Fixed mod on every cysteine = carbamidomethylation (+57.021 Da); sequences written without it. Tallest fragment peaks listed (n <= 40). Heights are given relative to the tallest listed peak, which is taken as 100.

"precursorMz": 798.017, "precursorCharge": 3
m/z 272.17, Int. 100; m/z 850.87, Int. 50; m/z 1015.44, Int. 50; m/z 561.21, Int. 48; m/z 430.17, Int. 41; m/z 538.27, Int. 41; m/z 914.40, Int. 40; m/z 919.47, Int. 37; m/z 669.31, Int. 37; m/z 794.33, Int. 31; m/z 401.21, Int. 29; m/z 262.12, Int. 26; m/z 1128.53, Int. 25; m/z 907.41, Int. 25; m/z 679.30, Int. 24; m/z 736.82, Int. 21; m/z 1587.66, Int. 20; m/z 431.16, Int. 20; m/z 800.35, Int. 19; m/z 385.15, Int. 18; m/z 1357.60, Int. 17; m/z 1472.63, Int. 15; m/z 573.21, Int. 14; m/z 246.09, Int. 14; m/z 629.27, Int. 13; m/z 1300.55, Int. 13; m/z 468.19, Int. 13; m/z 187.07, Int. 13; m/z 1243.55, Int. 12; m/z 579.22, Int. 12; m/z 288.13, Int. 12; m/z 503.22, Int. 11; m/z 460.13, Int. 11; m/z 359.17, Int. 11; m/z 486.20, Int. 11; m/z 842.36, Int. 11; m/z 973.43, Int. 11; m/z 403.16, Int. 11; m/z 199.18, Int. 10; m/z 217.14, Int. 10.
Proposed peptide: EGFNMILDDGGDLTNMMHEPR - 0.99
Elemental formula: C99H154N28O35S3 | Calculated monoisotopic mass: 2391.0294 Da | Intensity explained: 79% | From protein: Adenosylhomocysteinase (ahcY, Q6MNC0) | Protein positions: 150-170 | Organism: Bdellovibrio bacteriovorus | Precursor neutral mass: 2391.029 Da
Peak assignments: [(272.17, "y2 +PR"), (401.21, "y3 +E"), (538.27, "y4 +H"), (669.31, "y5 +M"), (800.35, "y6 +M"), (914.40, "y7 +N"), (1015.44, "y8 +T"), (1128.53, "y9 +L"), (1243.55, "y10 +D"), (1357.60, "y12 +GG"), (679.30, "y12^2"), (1472.63, "y13 +D"), (736.82, "y13^2"), (1587.66, "y14 +D"), (794.33, "y14^2"), (850.87, "y15^2 +L"), (907.41, "y16^2 +I"), (187.07, "b2 +EG"), (579.22, "b5 +FNM"), (842.36, "y15-NH3^2"), (430.17, "b4-H2O"), (431.16, "b4-NH3"), (561.21, "b5-H2O"), (246.09, "int(NM)"), (262.12, "int(FN)"), (359.17, "int(NMI)")]

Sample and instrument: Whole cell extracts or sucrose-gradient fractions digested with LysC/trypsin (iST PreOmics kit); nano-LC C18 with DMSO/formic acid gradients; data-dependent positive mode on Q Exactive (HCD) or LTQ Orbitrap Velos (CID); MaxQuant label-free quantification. Conditions of this sample: organism: Bdellovibrio bacteriovorus; material: cells; extract: whole cell extract; method: Q Exactive, HCD, 120 min gradient. Protease used: trypsin. The fragments were produced by HCD.